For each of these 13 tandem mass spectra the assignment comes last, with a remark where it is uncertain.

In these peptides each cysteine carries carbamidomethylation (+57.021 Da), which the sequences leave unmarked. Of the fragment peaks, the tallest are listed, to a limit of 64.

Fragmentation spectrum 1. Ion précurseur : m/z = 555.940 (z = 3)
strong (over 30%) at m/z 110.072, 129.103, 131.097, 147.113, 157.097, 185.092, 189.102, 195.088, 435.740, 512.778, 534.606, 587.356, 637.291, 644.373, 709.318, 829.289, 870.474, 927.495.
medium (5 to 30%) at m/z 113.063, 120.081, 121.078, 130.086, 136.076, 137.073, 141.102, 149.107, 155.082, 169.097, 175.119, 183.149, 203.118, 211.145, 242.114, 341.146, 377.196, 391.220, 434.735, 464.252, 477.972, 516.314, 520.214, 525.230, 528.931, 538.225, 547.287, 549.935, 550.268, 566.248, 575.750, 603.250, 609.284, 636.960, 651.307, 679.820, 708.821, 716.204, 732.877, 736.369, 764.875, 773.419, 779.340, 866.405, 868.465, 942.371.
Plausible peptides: {"HGLDDLM(ox)SHQLVER": 0.99}
Calculated monoisotopic mass: 1664.7941 Da
Matched intensity: 31%
Interpreted peaks: 110.072: immonium H; 175.119: y1; 195.088: b2; 391.220: y6(2+); 434.735: y7(2+); 516.314: y4; 520.214: b5-H2O; 534.606: precursor-CH4SO(3+); 538.225: b5; 549.935: precursor-H2O(3+); 550.268: precursor-NH3(3+); 575.750: b10(2+); 644.373: y5; 651.307: b6; 679.820: y11(2+); 732.877: y13-CH4SO(2+); 736.369: y12(2+); 764.875: y13(2+); 868.465: y7

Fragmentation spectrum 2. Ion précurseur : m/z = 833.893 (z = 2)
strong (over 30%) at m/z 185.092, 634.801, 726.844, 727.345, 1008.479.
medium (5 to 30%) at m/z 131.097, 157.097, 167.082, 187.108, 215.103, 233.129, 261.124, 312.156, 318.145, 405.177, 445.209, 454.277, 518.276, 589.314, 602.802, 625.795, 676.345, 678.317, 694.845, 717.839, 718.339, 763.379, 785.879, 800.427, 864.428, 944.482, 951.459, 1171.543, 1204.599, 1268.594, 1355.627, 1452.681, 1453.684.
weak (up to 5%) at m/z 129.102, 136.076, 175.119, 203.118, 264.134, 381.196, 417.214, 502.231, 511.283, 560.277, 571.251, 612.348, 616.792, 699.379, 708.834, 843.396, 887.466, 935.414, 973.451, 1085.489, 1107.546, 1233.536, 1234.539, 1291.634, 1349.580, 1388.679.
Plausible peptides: {"DVPSPYGSTSSAPVM(ox)R": 0.99}
Calculated monoisotopic mass: 1665.7668 Da
Matched intensity: 90%
Interpreted peaks: 136.076: immonium Y; 157.097: internal PS-CO; 167.082: internal PS-H2O; 175.119: y1; 185.092: internal PS; 187.108: a2; 215.103: b2; 233.129: internal PY-CO; 261.124: internal PY; 312.156: b3; 318.145: internal PYG; 405.177: internal SPYG; 445.209: internal PSPY; 454.277: y4-CH4SO; 502.231: internal PSPYG; 518.276: y4; 589.314: y5; 602.802: y12-CH4SO(2+); 612.348: y6-CH4SO; 625.795: y12-H2O(2+); 634.801: y12(2+); 676.345: y6; 678.317: y13(2+); 694.845: y14-CH4SO(2+); 699.379: y7-CH4SO; 717.839: y14-H2O(2+); 718.339: y14-H2O(2+) M+1; 726.844: y14(2+); 727.345: y14(2+) M+1; 763.379: y7; 800.427: y8-CH4SO; 864.428: y8; 887.466: y9-CH4SO; 944.482: y10-CH4SO; 951.459: y9; 1008.479: y10; 1107.546: y11-CH4SO; 1171.543: y11; 1204.599: y12-CH4SO; 1268.594: y12; 1291.634: y13-CH4SO; 1355.627: y13; 1388.679: y14-CH4SO; 1452.681: y14; 1453.684: y14 M+1

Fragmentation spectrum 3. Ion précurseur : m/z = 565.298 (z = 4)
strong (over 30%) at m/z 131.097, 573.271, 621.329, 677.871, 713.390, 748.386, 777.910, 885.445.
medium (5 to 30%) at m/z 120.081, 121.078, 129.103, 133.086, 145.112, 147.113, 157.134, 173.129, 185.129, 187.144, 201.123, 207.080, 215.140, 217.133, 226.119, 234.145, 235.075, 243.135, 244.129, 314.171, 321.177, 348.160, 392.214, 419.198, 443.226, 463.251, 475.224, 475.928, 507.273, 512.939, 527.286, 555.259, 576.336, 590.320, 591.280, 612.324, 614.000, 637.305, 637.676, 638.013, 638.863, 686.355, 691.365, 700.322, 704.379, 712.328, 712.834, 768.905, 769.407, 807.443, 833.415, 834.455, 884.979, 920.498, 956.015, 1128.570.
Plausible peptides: {"M(ox)SIAATLEAIIDKHGDIAASSK": 0.99}
Calculated monoisotopic mass: 2257.1624 Da
Matched intensity: 82%
Interpreted peaks: 129.103: y1-H2O; 147.113: y1; 157.134: internal IA-CO; 173.129: internal SI-CO; 185.129: internal IA; 187.144: internal TL-CO; 201.123: internal SI; 207.080: a2; 215.140: internal TL; 234.145: y2; 235.075: b2; 243.135: internal LE; 244.129: internal DK; 314.171: internal LEA; 321.177: y3; 348.160: b3; 392.214: y4; 419.198: b4; 443.226: y9(2+); 463.251: y5; 475.928: y14(3+); 507.273: y10(2+); 527.286: b6-CH4SO; 573.271: b6-H2O; 576.336: y6; 590.320: y17(3+); 591.280: b6; 612.324: y12-H2O(2+); 614.000: y18(3+); 621.329: y12(2+); 637.676: y19(3+); 638.013: y19(3+) M+1; 677.871: y13(2+); 686.355: b7-H2O; 691.365: y7; 713.390: y14(2+); 748.386: y8; 768.905: y15-H2O(2+); 769.407: b8-CH4SO; 777.910: y15(2+); 833.415: b8; 834.455: y16(2+); 884.979: y17(2+); 885.445: y9; 920.498: y18(2+); 956.015: y19(2+); 1128.570: y11

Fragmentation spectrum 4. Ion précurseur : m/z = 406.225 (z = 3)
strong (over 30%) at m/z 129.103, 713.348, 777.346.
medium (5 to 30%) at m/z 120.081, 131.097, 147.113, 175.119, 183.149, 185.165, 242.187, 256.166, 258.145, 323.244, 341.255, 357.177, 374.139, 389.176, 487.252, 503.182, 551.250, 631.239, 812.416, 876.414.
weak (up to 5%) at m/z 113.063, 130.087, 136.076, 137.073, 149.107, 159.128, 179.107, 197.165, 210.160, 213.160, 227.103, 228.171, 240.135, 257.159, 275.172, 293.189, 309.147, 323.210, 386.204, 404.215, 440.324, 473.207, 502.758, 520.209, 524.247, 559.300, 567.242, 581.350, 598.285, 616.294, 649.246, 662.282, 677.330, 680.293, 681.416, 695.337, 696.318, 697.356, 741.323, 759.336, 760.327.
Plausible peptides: {"VLKVPEM(ox)EQK": 0.99}
Calculated monoisotopic mass: 1215.6533 Da
Matched intensity: 72%
Interpreted peaks: 129.103: y1-H2O; 130.087: y1-NH3; 147.113: y1; 185.165: a2; 213.160: b2; 257.159: y2-H2O; 258.145: y2-NH3; 275.172: y2; 323.244: b3-H2O; 341.255: b3; 357.177: y6-CH4SO(2+); 374.139: internal PEM(ox); 386.204: y3-H2O; 389.176: y6(2+); 404.215: y3; 440.324: b4; 473.207: internal VPEM(ox); 487.252: y4-CH4SO; 502.758: y8(2+); 503.182: internal PEM(ox)E; 551.250: y4; 559.300: y9(2+); 616.294: y5-CH4SO; 631.239: internal PEM(ox)EQ; 662.282: y5-H2O; 680.293: y5; 713.348: y6-CH4SO; 759.336: y6-H2O; 760.327: y6-H2O M+1; 777.346: y6; 812.416: y7-CH4SO; 876.414: y7

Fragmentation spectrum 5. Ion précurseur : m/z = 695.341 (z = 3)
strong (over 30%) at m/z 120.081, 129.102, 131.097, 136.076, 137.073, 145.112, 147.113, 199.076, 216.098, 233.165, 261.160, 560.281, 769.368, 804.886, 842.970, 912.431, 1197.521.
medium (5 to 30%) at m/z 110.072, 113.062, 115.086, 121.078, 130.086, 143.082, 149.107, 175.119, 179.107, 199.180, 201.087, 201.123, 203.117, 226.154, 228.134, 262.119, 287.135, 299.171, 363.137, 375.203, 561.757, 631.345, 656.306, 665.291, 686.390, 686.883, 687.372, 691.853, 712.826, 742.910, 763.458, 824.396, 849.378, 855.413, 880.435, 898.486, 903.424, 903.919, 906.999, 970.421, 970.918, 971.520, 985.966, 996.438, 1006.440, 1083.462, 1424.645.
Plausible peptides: {"IFNTAINLNSGDSSNM(ox)NKK": 0.99}
Calculated monoisotopic mass: 2083.0004 Da
Matched intensity: 45%
Interpreted peaks: 120.081: immonium F; 129.102: y1-H2O; 130.086: y1-NH3; 147.113: y1; 233.165: a2; 261.160: b2; 287.135: internal NTA; 299.171: internal AIN; 375.203: b3; 712.826: y13(2+); 769.368: y14(2+); 804.886: y15(2+); 824.396: y7; 855.413: y16(2+); 880.435: y17-CH4SO(2+); 903.424: y17-H2O(2+); 903.919: y17-NH3(2+); 912.431: y17(2+); 985.966: y18(2+); 996.438: y9; 1197.521: y11; 1424.645: y13

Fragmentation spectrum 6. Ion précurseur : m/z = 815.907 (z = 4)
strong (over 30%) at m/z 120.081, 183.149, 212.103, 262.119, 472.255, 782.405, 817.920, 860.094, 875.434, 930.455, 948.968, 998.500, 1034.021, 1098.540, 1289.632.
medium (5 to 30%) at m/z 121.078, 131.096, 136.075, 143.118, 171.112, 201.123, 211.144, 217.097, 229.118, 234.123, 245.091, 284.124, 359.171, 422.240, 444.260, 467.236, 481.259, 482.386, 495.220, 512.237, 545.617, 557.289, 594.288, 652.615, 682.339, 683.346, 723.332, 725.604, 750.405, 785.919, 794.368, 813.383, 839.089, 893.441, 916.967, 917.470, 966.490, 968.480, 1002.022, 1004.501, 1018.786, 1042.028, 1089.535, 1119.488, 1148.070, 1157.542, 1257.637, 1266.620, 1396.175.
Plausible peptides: unassigned

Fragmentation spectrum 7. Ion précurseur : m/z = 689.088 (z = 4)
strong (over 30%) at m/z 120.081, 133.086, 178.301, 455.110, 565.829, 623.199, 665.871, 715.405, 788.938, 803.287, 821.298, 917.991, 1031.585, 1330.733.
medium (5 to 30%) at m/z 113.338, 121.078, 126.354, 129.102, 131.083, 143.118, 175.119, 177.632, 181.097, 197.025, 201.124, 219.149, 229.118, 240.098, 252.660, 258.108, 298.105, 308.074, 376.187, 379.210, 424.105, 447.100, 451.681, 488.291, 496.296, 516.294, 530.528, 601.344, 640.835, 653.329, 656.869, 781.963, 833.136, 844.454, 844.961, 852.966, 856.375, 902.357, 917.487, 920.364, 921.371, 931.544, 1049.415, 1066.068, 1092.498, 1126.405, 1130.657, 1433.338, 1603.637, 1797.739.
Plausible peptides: {"M(ox)CM(ox)PAPTVEQFVEAVTETVLANKR": 0.99}
Calculated monoisotopic mass: 2752.3234 Da
Matched intensity: 64%
Interpreted peaks: 120.081: immonium F; 175.119: y1; 201.124: internal TV; 229.118: internal VE; 240.098: internal EQ-H2O; 258.108: internal EQ; 308.074: b2; 376.187: internal FVE; 455.110: b3; 488.291: y4; 516.294: y9(2+); 565.829: y10(2+); 601.344: y11(2+); 623.199: b5; 656.869: y12-H2O(2+); 665.871: y12(2+); 715.405: y13(2+); 788.938: y14(2+); 803.287: b7-H2O; 821.298: b7; 844.454: y15-NH3(2+); 844.961: y15-NH3(2+) M+1; 852.966: y15(2+); 856.375: b8-CH4SO; 902.357: b8-H2O; 917.487: y16(2+); 920.364: b8; 1031.585: y9; 1049.415: b9; 1066.068: y19(2+); 1130.657: y10; 1330.733: y12

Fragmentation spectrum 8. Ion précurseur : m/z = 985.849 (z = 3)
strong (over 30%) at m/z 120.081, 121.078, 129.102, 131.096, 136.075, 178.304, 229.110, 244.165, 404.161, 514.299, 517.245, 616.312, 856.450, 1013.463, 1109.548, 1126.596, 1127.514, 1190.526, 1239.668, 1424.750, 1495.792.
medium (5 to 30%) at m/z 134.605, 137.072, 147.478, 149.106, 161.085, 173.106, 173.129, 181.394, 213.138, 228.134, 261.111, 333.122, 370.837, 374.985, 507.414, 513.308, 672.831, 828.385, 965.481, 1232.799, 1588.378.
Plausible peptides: none found

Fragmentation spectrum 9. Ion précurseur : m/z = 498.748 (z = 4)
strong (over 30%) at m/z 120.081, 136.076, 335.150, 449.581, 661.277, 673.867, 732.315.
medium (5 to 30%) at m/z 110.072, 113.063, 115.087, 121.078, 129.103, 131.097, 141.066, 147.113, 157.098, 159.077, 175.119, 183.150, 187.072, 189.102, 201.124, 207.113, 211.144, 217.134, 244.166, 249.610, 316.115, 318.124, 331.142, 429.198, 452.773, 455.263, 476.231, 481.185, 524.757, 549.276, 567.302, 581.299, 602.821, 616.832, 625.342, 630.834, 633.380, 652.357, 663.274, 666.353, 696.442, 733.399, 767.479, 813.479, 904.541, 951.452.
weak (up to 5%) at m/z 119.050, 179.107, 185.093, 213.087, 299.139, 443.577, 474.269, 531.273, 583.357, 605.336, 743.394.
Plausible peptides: {"ADELQKHEPLVAYYCR": 0.99}
Calculated monoisotopic mass: 1990.9571 Da
Matched intensity: 48%
Interpreted peaks: 110.072: immonium H; 136.076: immonium Y; 159.077: a2; 175.119: y1; 183.150: internal PL-CO; 187.072: b2; 211.144: internal PL; 249.610: y3(2+); 316.115: b3; 318.124: y2-NH3; 331.142: y4(2+); 335.150: y2; 429.198: b4; 476.231: b8(2+); 481.185: y3-NH3; 524.757: b9(2+); 581.299: b10(2+); 630.834: b11(2+); 661.277: y4; 666.353: b12(2+); 732.315: y5; 951.452: b8

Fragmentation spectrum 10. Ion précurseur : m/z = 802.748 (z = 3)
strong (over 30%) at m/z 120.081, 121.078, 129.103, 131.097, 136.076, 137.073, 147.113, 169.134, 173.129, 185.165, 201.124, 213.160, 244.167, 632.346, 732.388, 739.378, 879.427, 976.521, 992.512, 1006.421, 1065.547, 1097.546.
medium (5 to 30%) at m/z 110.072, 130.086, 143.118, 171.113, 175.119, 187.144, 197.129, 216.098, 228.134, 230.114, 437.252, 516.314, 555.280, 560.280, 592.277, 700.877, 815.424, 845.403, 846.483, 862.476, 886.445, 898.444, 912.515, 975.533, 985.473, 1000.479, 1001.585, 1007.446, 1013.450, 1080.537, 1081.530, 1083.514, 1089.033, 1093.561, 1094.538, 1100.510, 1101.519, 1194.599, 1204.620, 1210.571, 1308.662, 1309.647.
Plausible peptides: no confident match

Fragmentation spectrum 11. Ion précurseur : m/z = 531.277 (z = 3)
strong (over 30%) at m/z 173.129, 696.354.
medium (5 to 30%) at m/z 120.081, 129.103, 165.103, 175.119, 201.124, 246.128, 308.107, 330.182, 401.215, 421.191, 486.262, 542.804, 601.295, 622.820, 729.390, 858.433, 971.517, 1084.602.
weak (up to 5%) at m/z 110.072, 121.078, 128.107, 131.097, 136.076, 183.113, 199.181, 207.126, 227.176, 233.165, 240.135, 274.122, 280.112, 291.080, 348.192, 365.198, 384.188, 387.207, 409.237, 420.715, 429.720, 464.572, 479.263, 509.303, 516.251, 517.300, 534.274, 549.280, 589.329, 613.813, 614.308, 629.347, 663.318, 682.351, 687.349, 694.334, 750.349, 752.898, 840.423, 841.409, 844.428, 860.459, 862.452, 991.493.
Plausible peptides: {"SIFCIIEKAEPER": 0.99}
Calculated monoisotopic mass: 1590.8076 Da
Matched intensity: 88%
Interpreted peaks: 120.081: immonium F; 173.129: a2; 175.119: y1; 183.113: b2-H2O; 199.181: internal II-CO; 201.124: b2; 227.176: internal II; 246.128: internal CI-CO; 274.122: internal CI; 280.112: internal FC-CO; 308.107: internal FC; 330.182: b3-H2O; 348.192: b3; 365.198: y6(2+); 384.188: y3-NH3; 387.207: internal CII; 401.215: y3; 420.715: y7-H2O(2+); 421.191: internal IFC; 429.720: y7(2+); 464.572: y11(3+); 486.262: y8(2+); 516.251: internal CIIE; 534.274: internal IFCI; 542.804: y9(2+); 601.295: y5; 613.813: y10-H2O(2+); 614.308: y10-NH3(2+); 622.820: y10(2+); 687.349: y11-H2O(2+); 696.354: y11(2+); 729.390: y6; 752.898: y12(2+); 840.423: y7-H2O; 841.409: y7-NH3; 858.433: y7; 971.517: y8; 1084.602: y9

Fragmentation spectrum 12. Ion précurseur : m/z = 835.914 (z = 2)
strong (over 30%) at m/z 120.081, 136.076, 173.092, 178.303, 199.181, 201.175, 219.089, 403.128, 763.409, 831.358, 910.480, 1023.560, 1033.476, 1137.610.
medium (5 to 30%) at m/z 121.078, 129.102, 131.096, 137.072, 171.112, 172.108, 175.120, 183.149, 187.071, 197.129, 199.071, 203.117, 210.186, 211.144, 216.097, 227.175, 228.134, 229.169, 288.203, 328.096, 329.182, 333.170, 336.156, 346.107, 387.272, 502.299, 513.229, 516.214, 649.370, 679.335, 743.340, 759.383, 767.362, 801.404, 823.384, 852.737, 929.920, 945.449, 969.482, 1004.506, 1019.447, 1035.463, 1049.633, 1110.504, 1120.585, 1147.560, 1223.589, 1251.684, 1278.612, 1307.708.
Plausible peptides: {"ESM(ox)GLNLFNFDVIR": 0.99}
Calculated monoisotopic mass: 1669.8134 Da
Matched intensity: 34%
Interpreted peaks: 120.081: immonium F; 175.120: y1; 199.071: b2-H2O; 288.203: y2; 346.107: b3-H2O; 387.272: y3; 403.128: b4-H2O; 502.299: y4; 516.214: b5-H2O; 649.370: y5; 743.340: b7-H2O; 763.409: y6; 910.480: y7; 1023.560: y8; 1120.585: y9-NH3; 1137.610: y9; 1307.708: y11

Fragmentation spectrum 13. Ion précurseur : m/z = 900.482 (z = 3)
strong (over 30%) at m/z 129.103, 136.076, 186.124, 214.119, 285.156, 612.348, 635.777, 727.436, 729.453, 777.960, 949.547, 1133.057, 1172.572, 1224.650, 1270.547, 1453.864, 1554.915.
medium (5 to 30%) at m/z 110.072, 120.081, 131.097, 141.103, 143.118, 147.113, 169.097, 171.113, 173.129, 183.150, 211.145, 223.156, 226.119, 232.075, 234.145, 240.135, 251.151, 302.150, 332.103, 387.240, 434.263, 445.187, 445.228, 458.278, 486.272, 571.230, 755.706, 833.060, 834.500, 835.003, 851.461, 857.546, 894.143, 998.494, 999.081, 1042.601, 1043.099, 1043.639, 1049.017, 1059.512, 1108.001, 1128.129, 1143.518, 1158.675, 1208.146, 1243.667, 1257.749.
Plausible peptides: {"NVACGNSVTEITPVVDSVKPVVSISK": 0.99}
Calculated monoisotopic mass: 2698.4211 Da
Matched intensity: 59%
Interpreted peaks: 129.103: y1-H2O; 143.118: internal VA-CO; 147.113: y1; 171.113: internal VA; 186.124: a2; 214.119: b2; 232.075: internal AC; 234.145: y2; 285.156: b3; 332.103: internal CGN; 434.263: y4; 445.187: b4; 445.228: internal TEIT; 727.436: y14(2+); 729.453: y7; 777.960: y15(2+); 834.500: y16(2+); 835.003: y16(2+) M+1; 857.546: y8; 949.547: y18(2+); 999.081: y19(2+); 1042.601: y20(2+); 1043.099: y20(2+) M+1; 1043.639: y10; 1128.129: y22(2+); 1158.675: y11; 1208.146: y23(2+); 1224.650: b24-H2O(2+); 1243.667: y24(2+); 1257.749: y12; 1453.864: y14; 1554.915: y15

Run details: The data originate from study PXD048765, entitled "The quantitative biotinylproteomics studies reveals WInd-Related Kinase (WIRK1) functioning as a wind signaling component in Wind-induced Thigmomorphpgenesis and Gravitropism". The analysed material came from Arabidopsis thaliana. Spectrometer: Orbitrap Fusion Lumos.